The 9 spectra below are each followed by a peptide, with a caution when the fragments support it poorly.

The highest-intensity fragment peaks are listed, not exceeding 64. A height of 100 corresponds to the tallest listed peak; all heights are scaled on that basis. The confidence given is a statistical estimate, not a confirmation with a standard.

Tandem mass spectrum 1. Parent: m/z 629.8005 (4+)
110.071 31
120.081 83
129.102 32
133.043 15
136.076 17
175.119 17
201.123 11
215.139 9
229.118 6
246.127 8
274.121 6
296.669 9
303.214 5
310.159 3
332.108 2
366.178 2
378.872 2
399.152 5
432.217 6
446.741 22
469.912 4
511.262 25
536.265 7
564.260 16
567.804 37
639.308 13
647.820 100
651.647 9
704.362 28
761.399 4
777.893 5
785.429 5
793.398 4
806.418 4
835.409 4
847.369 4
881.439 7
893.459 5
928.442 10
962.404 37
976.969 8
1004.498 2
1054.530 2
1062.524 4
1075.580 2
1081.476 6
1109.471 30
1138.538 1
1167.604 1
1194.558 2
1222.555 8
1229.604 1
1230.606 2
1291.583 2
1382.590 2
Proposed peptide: C[+39.9949]GILHPGEDFLC[+57.0215]LEGKDFNRR - low, 45%
Precursor neutral mass: 2515.173 Da
Fragment ions:
110.071 31 immonium H
120.081 83 immonium F
129.102 32 unknown
133.043 15 immonium C(cam)
136.076 17 unknown
175.119 17 y1
201.123 11 unknown
215.139 9 unknown
229.118 6 unknown
246.127 8 int. LC[+57.0215]-CO
274.121 6 int. LC[+57.0215]
296.669 9 y4^2
303.214 5 unknown
310.159 3 unknown
332.108 2 unknown
366.178 2 unknown
378.872 2 y9^3
399.152 5 int. PGED
432.217 6 y10^3
446.741 22 y7^2
469.912 4 y11^3
511.262 25 y8^2
536.265 7 a5
564.260 16 b5
567.804 37 y9^2
639.308 13 y10-NH3^2
647.820 100 y10^2
651.647 9 y16^3
704.362 28 y11^2
761.399 4 unknown
777.893 5 y12^2
785.429 5 unknown
793.398 4 unknown
806.418 4 unknown
835.409 4 y13^2
847.369 4 b8
881.439 7 unknown
893.459 5 unknown
928.442 10 y15^2
962.404 37 b9
976.969 8 y16^2
1004.498 2 y8-NH3
1054.530 2 unknown
1062.524 4 unknown
1075.580 2 unknown
1081.476 6 a10
1109.471 30 b10
1138.538 1 unknown
1167.604 1 unknown
1194.558 2 a11
1222.555 8 b11
1229.604 1 unknown
1230.606 2 unknown
1291.583 2 unknown
1382.590 2 b12

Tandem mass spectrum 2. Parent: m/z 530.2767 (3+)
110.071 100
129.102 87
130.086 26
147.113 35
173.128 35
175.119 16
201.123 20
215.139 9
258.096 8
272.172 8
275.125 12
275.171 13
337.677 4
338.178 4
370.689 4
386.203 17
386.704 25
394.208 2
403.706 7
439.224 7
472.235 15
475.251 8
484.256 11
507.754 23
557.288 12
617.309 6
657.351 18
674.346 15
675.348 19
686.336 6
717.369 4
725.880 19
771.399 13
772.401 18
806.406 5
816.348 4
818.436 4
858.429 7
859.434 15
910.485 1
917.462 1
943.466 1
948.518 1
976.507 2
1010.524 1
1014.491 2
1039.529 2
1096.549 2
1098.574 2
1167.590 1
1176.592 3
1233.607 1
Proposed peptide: HHFRVEHAVAEGAK selected as M+1 - high, 99%
Chemical formula: C70H106N24O19; Organism: Homo sapiens; Precursor neutral mass: 1587.808 Da (M+1 peak)
Fragment ions:
110.071 100 immonium H
129.102 87 y1-H2O
130.086 26 y1-NH3
147.113 35 y1
173.128 35 unknown
175.119 16 unknown
201.123 20 y2-NH3
215.139 9 unknown
258.096 8 unknown
272.172 8 unknown
275.125 12 b2
275.171 13 y3
337.677 4 unknown
338.178 4 unknown
370.689 4 unknown
386.203 17 y4-H2O
386.704 25 unknown
394.208 2 unknown
403.706 7 b6^2
439.224 7 unknown
472.235 15 b7^2
475.251 8 y5
484.256 11 y13^3
507.754 23 b8^2
557.288 12 b9^2
617.309 6 unknown
657.351 18 y12^2
674.346 15 unknown
675.348 19 unknown
686.336 6 unknown
717.369 4 y13-NH3^2
725.880 19 y13^2
771.399 13 unknown
772.401 18 unknown
806.406 5 b6
816.348 4 unknown
818.436 4 unknown
858.429 7 unknown
859.434 15 unknown
910.485 1 unknown
917.462 1 unknown
943.466 1 b7
948.518 1 unknown
976.507 2 unknown
1010.524 1 y10
1014.491 2 b8
1039.529 2 unknown
1096.549 2 b9-NH3
1098.574 2 unknown
1167.590 1 unknown
1176.592 3 unknown
1233.607 1 unknown

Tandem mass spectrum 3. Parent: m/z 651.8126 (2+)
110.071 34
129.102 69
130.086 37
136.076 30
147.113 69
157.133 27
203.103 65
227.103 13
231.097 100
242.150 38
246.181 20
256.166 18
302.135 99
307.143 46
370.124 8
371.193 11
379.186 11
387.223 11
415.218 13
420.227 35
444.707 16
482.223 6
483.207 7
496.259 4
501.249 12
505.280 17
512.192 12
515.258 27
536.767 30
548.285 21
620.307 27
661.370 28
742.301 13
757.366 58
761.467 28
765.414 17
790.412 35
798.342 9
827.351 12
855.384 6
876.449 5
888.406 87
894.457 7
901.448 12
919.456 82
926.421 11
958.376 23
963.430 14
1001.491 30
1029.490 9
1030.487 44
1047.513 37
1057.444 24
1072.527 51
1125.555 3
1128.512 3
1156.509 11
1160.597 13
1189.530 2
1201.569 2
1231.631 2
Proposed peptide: TEAIMHDC[+57.0215]VVK - high, 99%
Chemical formula: C54H91N15O18S2; Precursor neutral mass: 1301.611 Da; Cleavage: one end was not made by the enzyme
Fragment ions:
110.071 34 immonium H
129.102 69 y1-H2O
130.086 37 y1-NH3
136.076 30 unknown
147.113 69 y1
157.133 27 unknown
203.103 65 a2
227.103 13 unknown
231.097 100 b2
242.150 38 unknown
246.181 20 y2
256.166 18 unknown
302.135 99 b3
307.143 46 unknown
370.124 8 unknown
371.193 11 unknown
379.186 11 y6^2
387.223 11 a4
415.218 13 b4
420.227 35 unknown
444.707 16 y7^2
482.223 6 unknown
483.207 7 unknown
496.259 4 unknown
501.249 12 y8^2
505.280 17 y4
512.192 12 int. HDC[+57.0215]V
515.258 27 unknown
536.767 30 y9^2
548.285 21 unknown
620.307 27 y5
661.370 28 unknown
742.301 13 unknown
757.366 58 y6
761.467 28 unknown
765.414 17 unknown
790.412 35 unknown
798.342 9 b7
827.351 12 unknown
855.384 6 unknown
876.449 5 unknown
888.406 87 y7
894.457 7 unknown
901.448 12 unknown
919.456 82 unknown
926.421 11 unknown
958.376 23 b8
963.430 14 unknown
1001.491 30 y8
1029.490 9 unknown
1030.487 44 unknown
1047.513 37 unknown
1057.444 24 b9
1072.527 51 y9
1125.555 3 unknown
1128.512 3 a10
1156.509 11 b10
1160.597 13 unknown
1189.530 2 unknown
1201.569 2 y10
1231.631 2 unknown

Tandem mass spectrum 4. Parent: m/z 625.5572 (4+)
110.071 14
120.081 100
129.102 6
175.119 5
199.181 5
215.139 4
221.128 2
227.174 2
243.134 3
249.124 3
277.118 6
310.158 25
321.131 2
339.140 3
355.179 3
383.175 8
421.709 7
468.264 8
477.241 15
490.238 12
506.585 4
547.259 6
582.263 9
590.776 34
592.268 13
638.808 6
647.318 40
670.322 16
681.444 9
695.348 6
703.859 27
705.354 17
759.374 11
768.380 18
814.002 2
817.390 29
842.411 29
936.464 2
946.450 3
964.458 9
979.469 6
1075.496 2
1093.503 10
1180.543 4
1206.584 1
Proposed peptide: IK[+226.0776]SDFFELLSNHHLDSQSR - medium, 75%
Precursor neutral mass: 2498.200 Da
Fragment ions:
110.071 14 immonium H
120.081 100 immonium F
129.102 6 unknown
175.119 5 y1
199.181 5 int. LL-CO
215.139 4 int. EL-CO
221.128 2 unknown
227.174 2 int. LL
243.134 3 int. EL
249.124 3 int. FE-CO
277.118 6 int. FE
310.158 25 unknown
321.131 2 int. SNH-H2O
339.140 3 int. SNH
355.179 3 unknown
383.175 8 unknown
421.709 7 y7^2
468.264 8 b2
477.241 15 y4
490.238 12 y8^2
506.585 4 unknown
547.259 6 b7^2
582.263 9 y10-NH3^2
590.776 34 y10^2
592.268 13 y5
638.808 6 y11-NH3^2
647.318 40 y11^2
670.322 16 b4
681.444 9 unknown
695.348 6 unknown
703.859 27 b10^2
705.354 17 y6
759.374 11 y13-H2O^2
768.380 18 y13^2
814.002 2 unknown
817.390 29 b5
842.411 29 y7
936.464 2 a6
946.450 3 b6-H2O
964.458 9 b6
979.469 6 y8
1075.496 2 b7-H2O
1093.503 10 b7
1180.543 4 y10
1206.584 1 b8

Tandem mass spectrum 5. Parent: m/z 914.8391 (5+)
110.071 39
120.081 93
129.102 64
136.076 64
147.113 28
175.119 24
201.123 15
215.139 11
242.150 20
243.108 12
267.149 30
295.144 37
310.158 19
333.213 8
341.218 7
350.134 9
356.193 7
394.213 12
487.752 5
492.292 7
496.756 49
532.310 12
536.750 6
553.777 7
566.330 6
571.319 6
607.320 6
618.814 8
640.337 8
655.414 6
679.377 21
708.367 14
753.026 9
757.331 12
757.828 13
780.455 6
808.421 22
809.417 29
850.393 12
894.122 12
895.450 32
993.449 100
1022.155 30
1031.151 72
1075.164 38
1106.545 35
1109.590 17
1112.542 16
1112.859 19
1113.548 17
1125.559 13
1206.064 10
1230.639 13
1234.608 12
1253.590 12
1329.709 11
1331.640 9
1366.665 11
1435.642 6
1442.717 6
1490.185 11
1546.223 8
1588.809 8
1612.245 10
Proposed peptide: FFVVDC[+57.0215]RPAEQYNAGHLSTAFHLDSDLMLQNPSEFAQSVK selected as M+1 - fairly high, 90%
Chemical formula: C203H302N54O63S2; Organism: Homo sapiens; Precursor neutral mass: 4569.159 Da (M+1 peak)
Fragment ions:
110.071 39 immonium H
120.081 93 immonium F
129.102 64 y1-H2O
136.076 64 immonium Y
147.113 28 y1
175.119 24 unknown
201.123 15 int. LS
215.139 11 unknown
242.150 20 int. LQ
243.108 12 int. QN
267.149 30 a2
295.144 37 b2
310.158 19 unknown
333.213 8 y3
341.218 7 unknown
350.134 9 unknown
356.193 7 int. LQN
394.213 12 b3
487.752 5 y9-H2O^2
492.292 7 unknown
496.756 49 y9^2
532.310 12 y5
536.750 6 unknown
553.777 7 y10^2
566.330 6 unknown
571.319 6 unknown
607.320 6 unknown
618.814 8 unknown
640.337 8 unknown
655.414 6 unknown
679.377 21 y6
708.367 14 unknown
753.026 9 unknown
757.331 12 unknown
757.828 13 unknown
780.455 6 unknown
808.421 22 y7
809.417 29 y7 13C
850.393 12 unknown
894.122 12 unknown
895.450 32 y8
993.449 100 b26^3
1022.155 30 unknown
1031.151 72 b27^3
1075.164 38 unknown
1106.545 35 y10
1109.590 17 unknown
1112.542 16 unknown
1112.859 19 unknown
1113.548 17 unknown
1125.559 13 unknown
1206.064 10 b21^2
1230.639 13 unknown
1234.608 12 y11
1253.590 12 unknown
1329.709 11 unknown
1331.640 9 unknown
1366.665 11 unknown
1435.642 6 unknown
1442.717 6 unknown
1490.185 11 unknown
1546.223 8 b27^2
1588.809 8 unknown
1612.245 10 unknown

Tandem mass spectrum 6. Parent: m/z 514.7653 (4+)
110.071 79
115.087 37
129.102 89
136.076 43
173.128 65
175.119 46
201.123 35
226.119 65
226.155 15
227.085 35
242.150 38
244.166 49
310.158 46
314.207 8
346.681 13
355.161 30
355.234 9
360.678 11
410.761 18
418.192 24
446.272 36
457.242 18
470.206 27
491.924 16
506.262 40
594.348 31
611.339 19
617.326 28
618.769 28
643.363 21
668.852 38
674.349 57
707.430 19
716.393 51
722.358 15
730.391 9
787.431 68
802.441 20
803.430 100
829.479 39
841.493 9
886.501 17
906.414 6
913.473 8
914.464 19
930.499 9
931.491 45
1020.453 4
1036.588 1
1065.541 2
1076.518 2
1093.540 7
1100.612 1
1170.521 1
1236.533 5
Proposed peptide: K[+226.0776]DLHDANTDLIGRHPK - medium, 70%
Precursor neutral mass: 2055.032 Da
Fragment ions:
110.071 79 immonium H
115.087 37 unknown
129.102 89 y1-H2O
136.076 43 unknown
173.128 65 unknown
175.119 46 unknown
201.123 35 unknown
226.119 65 unknown
226.155 15 y2-H2O
227.085 35 unknown
242.150 38 unknown
244.166 49 y2
310.158 46 unknown
314.207 8 unknown
346.681 13 unknown
355.161 30 unknown
355.234 9 unknown
360.678 11 b4^2
410.761 18 y7^2
418.192 24 b5^2
446.272 36 unknown
457.242 18 unknown
470.206 27 b2
491.924 16 y13^3
506.262 40 unknown
594.348 31 y5
611.339 19 y11^2
617.326 28 unknown
618.769 28 b9^2
643.363 21 unknown
668.852 38 y12^2
674.349 57 unknown
707.430 19 y6
716.393 51 unknown
722.358 15 unknown
730.391 9 unknown
787.431 68 unknown
802.441 20 unknown
803.430 100 unknown
829.479 39 unknown
841.493 9 unknown
886.501 17 unknown
906.414 6 b6
913.473 8 unknown
914.464 19 unknown
930.499 9 unknown
931.491 45 unknown
1020.453 4 b7
1036.588 1 y9
1065.541 2 unknown
1076.518 2 unknown
1093.540 7 unknown
1100.612 1 unknown
1170.521 1 unknown
1236.533 5 b9

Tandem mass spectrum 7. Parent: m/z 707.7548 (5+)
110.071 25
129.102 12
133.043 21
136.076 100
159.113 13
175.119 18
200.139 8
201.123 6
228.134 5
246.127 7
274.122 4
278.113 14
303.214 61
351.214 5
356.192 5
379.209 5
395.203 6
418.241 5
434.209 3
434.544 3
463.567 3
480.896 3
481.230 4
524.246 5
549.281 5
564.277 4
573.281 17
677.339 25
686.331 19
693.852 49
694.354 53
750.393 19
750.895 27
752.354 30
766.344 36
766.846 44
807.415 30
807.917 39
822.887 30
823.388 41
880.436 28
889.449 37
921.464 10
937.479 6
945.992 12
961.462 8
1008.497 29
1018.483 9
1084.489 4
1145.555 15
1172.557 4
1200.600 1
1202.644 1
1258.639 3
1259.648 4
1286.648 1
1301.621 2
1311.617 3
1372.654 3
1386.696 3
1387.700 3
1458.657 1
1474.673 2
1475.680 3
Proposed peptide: SVAHEDIKYEQAC[+57.0215]ILYNLGALHSMLGAMDKR selected as M+1 - low, 60% / SVAHEDIKYEQAC[+57.0215]ILYN[+0.9840]LGALHSMLGAMDKR - very low, 35%
Deamidation and a 13C precursor both add about 1 Da.
Organism: Homo sapiens; Precursor neutral mass: 3533.738 Da (M+1 peak)
Fragment ions for the first candidate:
110.071 25 immonium H
129.102 12 unknown
133.043 21 immonium C(cam)
136.076 100 immonium Y
159.113 13 a2
175.119 18 y1
200.139 8 int. NL-CO
201.123 6 unknown
228.134 5 int. NL
246.127 7 int. C[+57.0215]I-CO
274.122 4 int. C[+57.0215]I
278.113 14 int. YN
303.214 61 y2
351.214 5 unknown
356.192 5 int. NLGA
379.209 5 int. GALH
395.203 6 b4
418.241 5 y3
434.209 3 b11^3
434.544 3 b11^3 13C
463.567 3 unknown
480.896 3 unknown
481.230 4 unknown
524.246 5 b5
549.281 5 y4
564.277 4 y10-H2O^2
573.281 17 y10^2
677.339 25 y6
686.331 19 b12^2
693.852 49 y13^2
694.354 53 y13^2 13C
750.393 19 y14^2
750.895 27 y14^2 13C
752.354 30 b7
766.344 36 b13^2
766.846 44 b13^2 13C
807.415 30 y15^2
807.917 39 y15^2 13C
822.887 30 b14^2
823.388 41 b14^2 13C
880.436 28 unknown
889.449 37 unknown
921.464 10 y8
937.479 6 unknown
945.992 12 unknown
961.462 8 unknown
1008.497 29 y9
1018.483 9 unknown
1084.489 4 unknown
1145.555 15 y10
1172.557 4 b10
1200.600 1 unknown
1202.644 1 unknown
1258.639 3 y11
1259.648 4 y11 13C
1286.648 1 unknown
1301.621 2 unknown
1311.617 3 unknown
1372.654 3 b24^2
1386.696 3 y13
1387.700 3 y13 13C
1458.657 1 unknown
1474.673 2 unknown
1475.680 3 unknown

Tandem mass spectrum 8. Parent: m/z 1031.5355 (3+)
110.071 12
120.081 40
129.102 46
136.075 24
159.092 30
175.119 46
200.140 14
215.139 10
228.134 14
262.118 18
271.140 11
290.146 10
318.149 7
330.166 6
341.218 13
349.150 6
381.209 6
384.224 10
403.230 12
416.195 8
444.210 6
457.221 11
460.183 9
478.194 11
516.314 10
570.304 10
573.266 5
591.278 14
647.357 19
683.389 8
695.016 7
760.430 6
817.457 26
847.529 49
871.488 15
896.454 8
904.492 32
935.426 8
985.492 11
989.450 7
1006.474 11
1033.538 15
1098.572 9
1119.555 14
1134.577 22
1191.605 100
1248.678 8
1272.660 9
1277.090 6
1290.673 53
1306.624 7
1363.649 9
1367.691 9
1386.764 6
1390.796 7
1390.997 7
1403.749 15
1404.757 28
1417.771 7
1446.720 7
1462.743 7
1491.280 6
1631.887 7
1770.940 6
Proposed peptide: FNSEILC[+57.0215]AALWGVNLLVGTESGLMLLDR selected as M+1 - fairly high, 90% / FNSEILC[+57.0215]AALWGVN[+0.9840]LLVGTESGLMLLDR - very low, 5%
Deamidation and a 13C precursor both add about 1 Da.
Chemical formula: C138H223N35O41S2; Organism: Homo sapiens; Precursor neutral mass: 3091.585 Da (M+1 peak)
Fragment ions for the first candidate:
110.071 12 unknown
120.081 40 immonium F
129.102 46 unknown
136.075 24 unknown
159.092 30 immonium W
175.119 46 y1
200.140 14 int. NL-CO
215.139 10 unknown
228.134 14 int. NL
262.118 18 b2
271.140 11 int. GVN
290.146 10 y2
318.149 7 unknown
330.166 6 int. SEI
341.218 13 int. NLL
349.150 6 b3
381.209 6 unknown
384.224 10 int. GVNL
403.230 12 y3
416.195 8 int. LC[+57.0215]AA
444.210 6 int. NSEI
457.221 11 int. WGVN
460.183 9 b4-H2O
478.194 11 b4
516.314 10 y4
570.304 10 unknown
573.266 5 b5-H2O
591.278 14 b5
647.357 19 y5
683.389 8 unknown
695.016 7 unknown
760.430 6 y6
817.457 26 y7
847.529 49 unknown
871.488 15 unknown
896.454 8 unknown
904.492 32 y8
935.426 8 b8
985.492 11 unknown
989.450 7 b9-NH3
1006.474 11 b9
1033.538 15 y9
1098.572 9 unknown
1119.555 14 b10
1134.577 22 y10
1191.605 100 y11
1248.678 8 unknown
1272.660 9 y12-H2O
1277.090 6 unknown
1290.673 53 y12
1306.624 7 unknown
1363.649 9 unknown
1367.691 9 unknown
1386.764 6 unknown
1390.796 7 unknown
1390.997 7 unknown
1403.749 15 y13
1404.757 28 y13 13C
1417.771 7 unknown
1446.720 7 unknown
1462.743 7 unknown
1491.280 6 unknown
1631.887 7 unknown
1770.940 6 unknown

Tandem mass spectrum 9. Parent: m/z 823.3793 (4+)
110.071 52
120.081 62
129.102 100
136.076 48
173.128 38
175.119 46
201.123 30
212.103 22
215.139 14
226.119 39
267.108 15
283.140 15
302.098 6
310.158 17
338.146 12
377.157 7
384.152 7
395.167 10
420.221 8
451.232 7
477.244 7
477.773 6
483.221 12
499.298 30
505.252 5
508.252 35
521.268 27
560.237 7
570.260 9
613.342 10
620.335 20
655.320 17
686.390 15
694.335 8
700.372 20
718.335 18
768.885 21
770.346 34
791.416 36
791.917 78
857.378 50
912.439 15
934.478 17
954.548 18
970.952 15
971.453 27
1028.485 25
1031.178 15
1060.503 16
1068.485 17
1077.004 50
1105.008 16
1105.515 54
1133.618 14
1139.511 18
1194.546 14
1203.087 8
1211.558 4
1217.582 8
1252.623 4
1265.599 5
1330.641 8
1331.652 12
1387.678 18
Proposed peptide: HEQIFDSPQGPNFN[+0.9840]GPHGPGNQSFSNPLNR - fairly high, 90%
Chemical formula: C143H204N44O47; Organism: Homo sapiens; Precursor neutral mass: 3289.488 Da
Fragment ions:
110.071 52 immonium H
120.081 62 immonium F
129.102 100 unknown
136.076 48 unknown
173.128 38 unknown
175.119 46 y1
201.123 30 unknown
212.103 22 int. GPG
215.139 14 unknown
226.119 39 unknown
267.108 15 b2
283.140 15 int. PQG
302.098 6 unknown
310.158 17 unknown
338.146 12 unknown
377.157 7 b3-H2O
384.152 7 unknown
395.167 10 b3
420.221 8 unknown
451.232 7 unknown
477.244 7 unknown
477.773 6 unknown
483.221 12 unknown
499.298 30 y4
505.252 5 unknown
508.252 35 b4
521.268 27 unknown
560.237 7 unknown
570.260 9 b10^2
613.342 10 y5
620.335 20 unknown
655.320 17 b5
686.390 15 unknown
694.335 8 y13^2
700.372 20 y6
718.335 18 unknown
768.885 21 unknown
770.346 34 b6
791.416 36 unknown
791.917 78 unknown
857.378 50 b7
912.439 15 unknown
934.478 17 y8
954.548 18 unknown
970.952 15 y18^2
971.453 27 y18^2 13C
1028.485 25 unknown
1031.178 15 unknown
1060.503 16 unknown
1068.485 17 unknown
1077.004 50 unknown
1105.008 16 y21^2
1105.515 54 unknown
1133.618 14 unknown
1139.511 18 b10
1194.546 14 unknown
1203.087 8 unknown
1211.558 4 unknown
1217.582 8 unknown
1252.623 4 unknown
1265.599 5 unknown
1330.641 8 y12
1331.652 12 y12 13C
1387.678 18 y13

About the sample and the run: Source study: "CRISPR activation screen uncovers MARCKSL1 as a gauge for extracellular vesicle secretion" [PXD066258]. Organism(s): Homo sapiens. The proteins were cleaved with trypsin. Fragmentation: HCD.